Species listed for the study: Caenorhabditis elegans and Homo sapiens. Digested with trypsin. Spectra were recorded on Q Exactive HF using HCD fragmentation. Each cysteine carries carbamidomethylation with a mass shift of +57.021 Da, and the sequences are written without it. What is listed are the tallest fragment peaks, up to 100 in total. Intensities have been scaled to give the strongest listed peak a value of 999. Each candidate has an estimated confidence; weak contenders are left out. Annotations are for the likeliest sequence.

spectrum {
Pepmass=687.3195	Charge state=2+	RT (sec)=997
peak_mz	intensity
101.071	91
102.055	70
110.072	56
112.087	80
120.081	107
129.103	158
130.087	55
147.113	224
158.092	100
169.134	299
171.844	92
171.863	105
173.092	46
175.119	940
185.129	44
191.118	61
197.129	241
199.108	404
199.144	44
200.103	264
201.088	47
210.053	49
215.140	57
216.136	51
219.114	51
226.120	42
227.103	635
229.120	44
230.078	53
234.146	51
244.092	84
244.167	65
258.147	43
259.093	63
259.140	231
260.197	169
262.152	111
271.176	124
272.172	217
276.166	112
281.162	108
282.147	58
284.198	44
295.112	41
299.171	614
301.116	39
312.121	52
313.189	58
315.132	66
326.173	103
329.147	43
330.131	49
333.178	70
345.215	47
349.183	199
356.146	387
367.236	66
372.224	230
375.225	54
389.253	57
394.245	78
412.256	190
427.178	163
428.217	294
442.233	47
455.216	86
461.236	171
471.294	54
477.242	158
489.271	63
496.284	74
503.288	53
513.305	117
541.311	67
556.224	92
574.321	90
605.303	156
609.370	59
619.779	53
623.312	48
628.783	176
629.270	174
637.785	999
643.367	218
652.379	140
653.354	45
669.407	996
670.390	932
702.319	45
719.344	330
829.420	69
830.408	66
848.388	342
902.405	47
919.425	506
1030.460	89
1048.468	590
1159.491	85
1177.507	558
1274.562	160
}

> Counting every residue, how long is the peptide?
12 amino acid residues.

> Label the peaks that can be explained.
175.12 y1; 262.15 y2; 349.18 y3; 477.24 y4; 605.30 y5; 719.34 y6; 848.39 y7; 919.43 y8; 1048.47 y9; 1177.51 y10; 1274.56 y11; 637.79 y11++; 197.13 b2; 326.17 b3; 455.22 b4; 158.09 y1-NH3; 702.32 y6-NH3; 902.41 y8-NH3; 1030.46 y9-H2O; 1159.49 y10-H2O; 628.78 y11-H2O++; 629.27 y11-NH3++; 169.13 a2; 312.12 internal EEA-H2O; 315.13 internal AEN; 330.13 internal EEA; 356.15 internal PEE; 556.22 internal PEEAE; 101.07 imm(Q); 102.06 imm(E); 112.09 imm(R-NH3)

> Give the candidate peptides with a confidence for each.
- VPEEAENQQSSR, probability 99%

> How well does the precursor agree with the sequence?
The theoretical value, m/z 687.3182, yields a relative error of +1.9 ppm.

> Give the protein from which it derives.
Golgin subfamily A conserved domain-containing protein (golg-2, Q19989, Caenorhabditis elegans), residues 685 to 696.